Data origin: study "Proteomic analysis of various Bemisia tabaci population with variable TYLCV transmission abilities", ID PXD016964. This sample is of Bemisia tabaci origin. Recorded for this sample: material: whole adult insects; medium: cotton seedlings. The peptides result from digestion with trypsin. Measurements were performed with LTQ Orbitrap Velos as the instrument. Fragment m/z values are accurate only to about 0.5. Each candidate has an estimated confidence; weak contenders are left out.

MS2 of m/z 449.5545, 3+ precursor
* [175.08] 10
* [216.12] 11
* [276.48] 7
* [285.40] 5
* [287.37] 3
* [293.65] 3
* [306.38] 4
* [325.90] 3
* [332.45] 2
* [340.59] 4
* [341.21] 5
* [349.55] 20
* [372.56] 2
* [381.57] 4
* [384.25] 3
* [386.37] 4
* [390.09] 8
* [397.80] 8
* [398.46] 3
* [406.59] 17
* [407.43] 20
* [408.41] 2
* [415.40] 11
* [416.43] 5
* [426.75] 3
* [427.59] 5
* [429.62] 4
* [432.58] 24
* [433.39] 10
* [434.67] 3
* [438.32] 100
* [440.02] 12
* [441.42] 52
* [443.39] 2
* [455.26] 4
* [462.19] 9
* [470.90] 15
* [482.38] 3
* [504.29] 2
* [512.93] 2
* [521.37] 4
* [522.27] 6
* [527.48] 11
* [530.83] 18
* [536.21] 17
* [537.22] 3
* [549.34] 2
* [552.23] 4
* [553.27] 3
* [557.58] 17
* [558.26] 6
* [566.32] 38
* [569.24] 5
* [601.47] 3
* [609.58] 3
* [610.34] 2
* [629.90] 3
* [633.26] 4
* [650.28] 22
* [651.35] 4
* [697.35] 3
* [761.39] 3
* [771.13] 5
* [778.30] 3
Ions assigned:
175.08,y1
216.12,b2
349.55,b7 2+
384.25,b4
390.09,y6 2+ or y3-NH3
406.59,b8 2+
455.26,b5
462.19,b9-NH3 2+ or b9-H2O 2+
470.90,b9 2+
530.83,y9 2+
536.21,y4
537.22,y4 isotope
566.32,y10 2+
569.24,b6
633.26,y5-NH3
650.28,y5
651.35,y5 isotope
697.35,b7
778.30,y6
Top hit: SKAPANQNETMR (0.99)
Precursor error: +0.6 ppm
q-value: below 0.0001
Protein: Adenylyl cyclase-associated protein (BEMITA_LOCUS1796, A0A9P0A2S8)
Position in protein: 52-63
Organism: Bemisia tabaci
Neutral mass: 1345.642 Da
Stretches of unproven order: S1-K2, T10-M11